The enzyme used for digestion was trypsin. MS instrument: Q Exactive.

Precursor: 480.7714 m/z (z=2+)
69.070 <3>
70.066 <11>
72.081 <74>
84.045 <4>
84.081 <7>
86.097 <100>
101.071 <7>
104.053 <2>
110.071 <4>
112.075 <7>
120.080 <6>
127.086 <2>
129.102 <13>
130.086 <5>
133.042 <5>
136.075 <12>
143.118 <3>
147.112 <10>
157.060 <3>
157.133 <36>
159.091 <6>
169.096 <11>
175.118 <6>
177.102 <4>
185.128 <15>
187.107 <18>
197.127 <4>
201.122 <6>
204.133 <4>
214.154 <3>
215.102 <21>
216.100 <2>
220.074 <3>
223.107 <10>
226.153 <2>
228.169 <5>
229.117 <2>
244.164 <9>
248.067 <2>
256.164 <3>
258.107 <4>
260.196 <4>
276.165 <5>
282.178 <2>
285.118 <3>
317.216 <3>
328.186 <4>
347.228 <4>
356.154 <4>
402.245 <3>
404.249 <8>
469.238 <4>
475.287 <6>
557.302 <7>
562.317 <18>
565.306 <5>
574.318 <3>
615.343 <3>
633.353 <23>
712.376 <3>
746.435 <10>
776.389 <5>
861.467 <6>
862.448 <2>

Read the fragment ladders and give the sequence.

Precursor: m/z 480.7714; charge: 2+; neutral mass: 959.528 Da.

Beginning at water plus a proton (19.018), read the y ions from the C-terminus:
y1 147.112: +128.094 = K
y2 260.196: +113.084 = L/I
y3 347.228: +87.032 = S
y4 404.249: +57.021 = G
y5 475.287: +71.038 = A
y6 562.317: +87.030 = S
y7 633.353: +71.036 = A
y8 746.435: +113.082 = L/I
y9 861.467: +115.032 = D
Subtracting the last y ion from MH+: 99.07 = V

b ions read from the N-terminal end; the starting point is a proton (1.007):
b2 215.102: +214.095 = a gap that could be D + V
b3 328.186: +113.084 = L/I

The spectrum matches VDIASAGSIK, whose calculated mass is 959.529 Da. The ladders do not distinguish L from I.

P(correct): 0.99
Peak identities: imm. V = 72.081, imm. K-NH3 = 84.081, imm. L/I = 86.097, y1-H2O = 129.102, y1-NH3 = 130.086, y1 = 147.112, int. IA-CO = 157.133, int. IA = 185.128, a2 = 187.107, int. SI = 201.122, b2 = 215.102, int. DI = 229.117, y2 = 260.196, b3 = 328.186, y3 = 347.228, y4 = 404.249, y5 = 475.287, y6 = 562.317, y7-H2O = 615.343, y7 = 633.353, y8 = 746.435, y9 = 861.467